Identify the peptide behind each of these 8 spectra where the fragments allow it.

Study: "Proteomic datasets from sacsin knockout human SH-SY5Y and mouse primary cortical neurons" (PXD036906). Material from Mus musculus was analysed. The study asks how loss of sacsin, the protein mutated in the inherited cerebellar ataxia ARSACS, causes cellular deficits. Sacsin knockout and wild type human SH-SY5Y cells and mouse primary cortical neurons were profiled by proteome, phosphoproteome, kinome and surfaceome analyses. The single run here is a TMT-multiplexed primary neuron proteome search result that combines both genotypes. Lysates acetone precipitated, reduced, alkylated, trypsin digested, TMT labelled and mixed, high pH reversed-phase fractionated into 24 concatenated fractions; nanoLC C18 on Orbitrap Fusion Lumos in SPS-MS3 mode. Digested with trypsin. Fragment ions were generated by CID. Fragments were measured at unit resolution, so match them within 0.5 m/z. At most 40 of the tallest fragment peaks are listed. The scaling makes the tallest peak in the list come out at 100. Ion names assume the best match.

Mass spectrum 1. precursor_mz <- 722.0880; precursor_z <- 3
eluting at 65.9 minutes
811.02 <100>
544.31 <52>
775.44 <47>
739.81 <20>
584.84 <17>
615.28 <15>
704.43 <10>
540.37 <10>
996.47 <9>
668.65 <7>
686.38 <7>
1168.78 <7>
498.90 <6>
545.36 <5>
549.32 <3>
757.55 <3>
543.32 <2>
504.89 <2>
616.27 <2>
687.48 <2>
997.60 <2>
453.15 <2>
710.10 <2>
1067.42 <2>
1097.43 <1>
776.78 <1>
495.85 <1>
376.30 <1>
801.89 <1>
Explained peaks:
544.31	y3
615.28	y4
686.38	y5
757.55	y6
996.47	y9
498.90	y9^2+
540.37	b4
549.32	b11^2+
1168.78	b12
584.84	b12^2+
704.43	b15^2+
739.81	b16^2+
775.44	b17^2+
811.02	b18^2+
545.36	y3 M+1
616.27	y4 M+1
687.48	y5 M+1
997.60	y9 M+1
Rank 1: (+229.16)-AAAPAAAATTAAPAAAAAPAK(+229.16) [90%]
Calculated mass: 2163.2417 Da | Protein's organism: Mus musculus | Measured neutral mass: 2163.242 Da

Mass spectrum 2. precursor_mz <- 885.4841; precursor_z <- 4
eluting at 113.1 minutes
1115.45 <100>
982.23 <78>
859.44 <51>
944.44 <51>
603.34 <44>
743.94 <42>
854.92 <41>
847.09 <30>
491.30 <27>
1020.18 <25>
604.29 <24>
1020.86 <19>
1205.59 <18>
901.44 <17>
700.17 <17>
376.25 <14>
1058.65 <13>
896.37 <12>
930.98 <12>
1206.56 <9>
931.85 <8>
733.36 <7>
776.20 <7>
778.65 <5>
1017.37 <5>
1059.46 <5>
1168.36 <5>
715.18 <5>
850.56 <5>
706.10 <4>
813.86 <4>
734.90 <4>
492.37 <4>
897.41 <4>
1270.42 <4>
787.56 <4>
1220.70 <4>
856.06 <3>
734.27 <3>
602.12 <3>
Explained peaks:
376.25	y1
491.30	y2
604.29	y3
733.36	y4
896.37	y5
1205.59	y8
603.34	y8^2+
787.56	y12^2+
901.44	y14^2+
492.37	y2 M+1
734.27	y4 M+1
897.41	y5 M+1
1206.56	y8 M+1
Rank 1: (+229.16)-H(+57.02)LEGLSEEAIMELNLPTGIPIVYELDK(+229.16) [20%] or (+229.16)-HLEGLSEEAIM(+57.02)ELNLPTGIPIVYELDK(+229.16) [15%]
Measured neutral mass: 3537.907 Da

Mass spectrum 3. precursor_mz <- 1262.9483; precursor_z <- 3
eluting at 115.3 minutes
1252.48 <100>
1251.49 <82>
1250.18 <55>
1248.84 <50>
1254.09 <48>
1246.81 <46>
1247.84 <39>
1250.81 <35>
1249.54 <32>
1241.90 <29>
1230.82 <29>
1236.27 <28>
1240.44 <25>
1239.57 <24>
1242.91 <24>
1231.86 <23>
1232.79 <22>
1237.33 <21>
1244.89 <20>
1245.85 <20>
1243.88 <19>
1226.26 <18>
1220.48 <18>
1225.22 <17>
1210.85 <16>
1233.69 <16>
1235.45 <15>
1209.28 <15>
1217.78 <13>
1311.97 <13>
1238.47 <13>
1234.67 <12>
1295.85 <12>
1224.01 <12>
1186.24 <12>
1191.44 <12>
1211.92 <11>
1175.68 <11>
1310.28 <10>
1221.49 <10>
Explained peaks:
1252.48	y19^2+
Rank 1: (+229.16)-HFNC(+57.02)PVLEGM(+15.99)ELENQGGMGTELNHWEK(+229.16)R [30%] or (+229.16)-ESESC(+57.02)DC(+57.02)LQGFQ(+0.98)LTHSLGGGTGSGMGTLLISK(+229.16) [15%]
Measured neutral mass: 3785.823 Da

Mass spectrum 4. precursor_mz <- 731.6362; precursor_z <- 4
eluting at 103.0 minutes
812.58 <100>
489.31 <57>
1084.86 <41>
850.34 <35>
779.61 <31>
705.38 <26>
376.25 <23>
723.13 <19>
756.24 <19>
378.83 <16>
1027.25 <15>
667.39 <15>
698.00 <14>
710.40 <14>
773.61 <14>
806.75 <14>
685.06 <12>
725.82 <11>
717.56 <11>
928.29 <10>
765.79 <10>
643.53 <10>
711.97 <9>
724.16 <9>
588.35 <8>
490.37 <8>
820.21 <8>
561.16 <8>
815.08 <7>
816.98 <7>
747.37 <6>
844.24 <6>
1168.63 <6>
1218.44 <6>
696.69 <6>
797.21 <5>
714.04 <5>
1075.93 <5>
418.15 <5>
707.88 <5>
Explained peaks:
376.25	y1
489.31	y2
588.35	y3
378.83	y5^2+
643.53	y8^2+
707.88	y9^2+
765.79	y10^2+
698.00	b10^2+
820.21	b12^2+
1027.25	b14^2+
1084.86	b15^2+
1168.63	b17^2+
756.24	y5 or y10-H2O^2+
812.58	y18-H2O^3+ or b18^3+
490.37	y2 M+1
Rank 1: (+229.16)-QLGGFSWDNC(+57.02)DEGK(+229.16)DPAVIK(+229.16) [90%]
Calculated mass: 2922.5154 Da | Protein's organism: Mus musculus | Measured neutral mass: 2922.516 Da

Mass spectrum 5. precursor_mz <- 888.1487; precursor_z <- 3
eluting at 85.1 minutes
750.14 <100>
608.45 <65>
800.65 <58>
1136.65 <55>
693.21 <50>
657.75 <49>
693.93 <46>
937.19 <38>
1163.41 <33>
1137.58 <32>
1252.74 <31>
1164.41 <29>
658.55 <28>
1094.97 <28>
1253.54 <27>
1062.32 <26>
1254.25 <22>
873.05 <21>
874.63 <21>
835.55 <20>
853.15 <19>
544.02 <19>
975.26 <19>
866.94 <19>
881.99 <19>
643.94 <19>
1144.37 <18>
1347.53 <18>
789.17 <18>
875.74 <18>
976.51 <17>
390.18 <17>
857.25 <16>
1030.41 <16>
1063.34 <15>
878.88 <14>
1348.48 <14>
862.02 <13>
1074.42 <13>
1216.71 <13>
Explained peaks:
789.17	y6
975.26	y8
1062.32	y9
1163.41	y10
1347.53	y12
853.15	y15^2+
1136.65	y18^2+
390.18	b1
544.02	b5^2+
608.45	b6^2+
657.75	b7^2+
693.21	b8^2+
750.14	b9^2+
800.65	b10^2+
937.19	b13^2+
1030.41	b14^2+
1094.97	b15^2+
1144.37	b16^2+
881.99	parent-H2O^3+
1063.34	y9 M+1
1164.41	y10 M+1
1348.48	y12 M+1
Rank 1: (+229.16)-C(+57.02)PIK(+229.16)EEVALTSGEWEVLSR as its M+1 isotope [99%]
Calculated mass: 2660.4249 Da | Protein's organism: Mus musculus | Measured neutral mass: 2661.424 Da (M+1 peak)

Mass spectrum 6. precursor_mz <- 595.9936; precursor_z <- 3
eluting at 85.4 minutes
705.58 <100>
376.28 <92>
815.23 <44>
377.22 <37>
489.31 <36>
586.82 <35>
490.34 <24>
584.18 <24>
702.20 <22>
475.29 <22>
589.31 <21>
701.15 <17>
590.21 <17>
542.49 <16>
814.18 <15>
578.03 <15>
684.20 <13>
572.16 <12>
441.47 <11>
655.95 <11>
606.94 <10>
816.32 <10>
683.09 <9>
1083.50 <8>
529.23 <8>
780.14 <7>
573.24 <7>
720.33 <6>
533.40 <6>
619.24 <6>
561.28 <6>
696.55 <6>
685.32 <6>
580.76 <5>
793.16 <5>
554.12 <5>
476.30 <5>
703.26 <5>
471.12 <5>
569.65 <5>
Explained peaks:
376.28	y1
475.29	y2
589.31	y3
702.20	y4
441.47	b5^2+
1083.50	b7
542.49	b7^2+
655.95	b9^2+
705.58	b10^2+
533.40	b7-H2O^2+
703.26	y4 M+1
Rank 1: (+229.16)-NC(+57.02)YLTSDLNVK(+229.16) as its M+1 isotope [99%]
Calculated mass: 1783.9544 Da | Protein's organism: Mus musculus | Measured neutral mass: 1784.959 Da (M+1 peak)

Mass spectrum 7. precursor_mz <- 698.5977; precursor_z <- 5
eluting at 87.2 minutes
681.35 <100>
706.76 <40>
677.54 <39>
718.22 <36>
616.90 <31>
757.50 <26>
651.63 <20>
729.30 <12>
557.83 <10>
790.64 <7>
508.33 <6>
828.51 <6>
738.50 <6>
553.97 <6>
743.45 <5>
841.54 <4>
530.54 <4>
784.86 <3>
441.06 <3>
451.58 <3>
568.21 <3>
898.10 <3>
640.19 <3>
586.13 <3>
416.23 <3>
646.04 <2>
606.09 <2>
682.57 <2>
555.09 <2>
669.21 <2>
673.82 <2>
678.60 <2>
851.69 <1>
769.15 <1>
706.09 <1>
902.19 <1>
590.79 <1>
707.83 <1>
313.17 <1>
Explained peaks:
557.83	b9^2+
784.86	b14^2+
841.54	b15^2+
898.10	b16^2+
Rank 1: (+229.16)-SGEC(+57.02)PAALVGGINLLLK(+229.16)PNTSVQFM(+57.02)K(+229.16) [35%]
Measured neutral mass: 3487.952 Da

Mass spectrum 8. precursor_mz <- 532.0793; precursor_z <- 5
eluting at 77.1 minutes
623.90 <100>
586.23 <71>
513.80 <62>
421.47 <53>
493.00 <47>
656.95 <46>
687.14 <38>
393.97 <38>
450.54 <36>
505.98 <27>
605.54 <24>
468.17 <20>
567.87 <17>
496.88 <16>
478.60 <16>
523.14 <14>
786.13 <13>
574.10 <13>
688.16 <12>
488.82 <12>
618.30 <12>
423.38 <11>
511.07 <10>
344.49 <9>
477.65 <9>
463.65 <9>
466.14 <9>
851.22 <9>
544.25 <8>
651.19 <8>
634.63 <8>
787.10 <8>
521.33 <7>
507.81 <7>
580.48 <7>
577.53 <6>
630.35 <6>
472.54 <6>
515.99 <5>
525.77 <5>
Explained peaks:
477.65	y7^2+
634.63	y10^2+
423.38	y10^3+
574.10	b4
687.14	b5
786.13	b6
630.35	b10^2+
851.22	b14^2+
656.95	y4 or y16^3+
688.16	b5 M+1
787.10	b6 M+1
Rank 1: (+229.16)-DDGGIVIC(+57.02)EAQNQALPSGHSK(+229.16) as its M+2 isotope [99%]
Calculated mass: 2653.3536 Da | Protein's organism: Mus musculus | Measured neutral mass: 2655.360 Da (M+2 peak)